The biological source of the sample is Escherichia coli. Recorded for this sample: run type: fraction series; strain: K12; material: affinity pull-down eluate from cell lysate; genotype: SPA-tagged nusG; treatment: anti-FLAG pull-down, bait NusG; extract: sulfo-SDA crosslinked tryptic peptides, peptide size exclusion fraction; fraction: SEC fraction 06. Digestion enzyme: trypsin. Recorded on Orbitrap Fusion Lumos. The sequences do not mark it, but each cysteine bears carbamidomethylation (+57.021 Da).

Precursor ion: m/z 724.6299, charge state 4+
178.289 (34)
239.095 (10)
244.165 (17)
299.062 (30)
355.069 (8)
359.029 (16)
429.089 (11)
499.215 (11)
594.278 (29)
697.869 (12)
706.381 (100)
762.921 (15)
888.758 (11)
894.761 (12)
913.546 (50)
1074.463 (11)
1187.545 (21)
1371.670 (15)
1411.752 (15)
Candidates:
* LGNTRPCTTADLALPGSQEPAEVTLRK (prob. 60%)
Neutral mass: 2894.490 Da
Marked peaks: int(PGSQE) at 499.22, b11^2 at 594.28, y13-NH3^2 at 697.87, y13^2 at 706.38, y14^2 at 762.92, y8 at 913.55, b11 at 1187.55, b13 at 1371.67, y13 at 1411.75